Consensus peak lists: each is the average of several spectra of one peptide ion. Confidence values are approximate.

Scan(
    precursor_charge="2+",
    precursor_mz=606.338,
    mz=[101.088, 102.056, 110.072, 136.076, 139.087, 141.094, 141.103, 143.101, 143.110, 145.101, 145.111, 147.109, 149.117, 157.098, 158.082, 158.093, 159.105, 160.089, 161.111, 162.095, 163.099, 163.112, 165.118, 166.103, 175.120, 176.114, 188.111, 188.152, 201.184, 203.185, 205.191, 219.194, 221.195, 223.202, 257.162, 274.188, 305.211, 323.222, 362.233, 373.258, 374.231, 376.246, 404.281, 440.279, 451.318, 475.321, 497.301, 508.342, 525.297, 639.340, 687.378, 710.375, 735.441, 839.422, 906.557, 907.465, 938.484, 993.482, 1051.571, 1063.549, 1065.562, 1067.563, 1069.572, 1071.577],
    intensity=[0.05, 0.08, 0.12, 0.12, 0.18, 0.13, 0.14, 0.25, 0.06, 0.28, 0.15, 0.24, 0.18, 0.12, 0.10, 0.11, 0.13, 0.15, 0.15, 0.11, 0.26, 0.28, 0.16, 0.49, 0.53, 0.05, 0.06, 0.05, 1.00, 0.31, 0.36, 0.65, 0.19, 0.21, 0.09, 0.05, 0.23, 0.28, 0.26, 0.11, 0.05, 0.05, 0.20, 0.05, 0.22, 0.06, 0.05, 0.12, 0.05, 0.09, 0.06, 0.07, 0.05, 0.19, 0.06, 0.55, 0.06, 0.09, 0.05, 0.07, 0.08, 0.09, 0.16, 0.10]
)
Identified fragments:
imm. E: 102.06
imm. Y: 136.08
y1-NH3: 158.09
y1: 175.12
y2-NH3: 257.16
y2: 274.19
tag ion: 305.21
b1: 362.23
y3: 373.26
a2: 497.30
b2: 525.30
b3: 639.34
y6: 687.38
b4: 710.38
b5: 839.42
b6: 938.48
Likeliest peptide: [+304.2054]-GYNAEVVR, 99%
Elemental formula: C46[13C]7H86N15[15N]O16; Theoretical neutral mass: 1210.6613 Da; Matched intensity: 19%; Backbone bonds with an ion: 7 of 7; From protein: Uncharacterized protein YdcH (ydcH, P0ACW6); Residues: 43-50; Protein's organism: Escherichia coli; Residues the ladder does not order: none

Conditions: The sample under study is from Escherichia coli. Fragmentation type: HCD.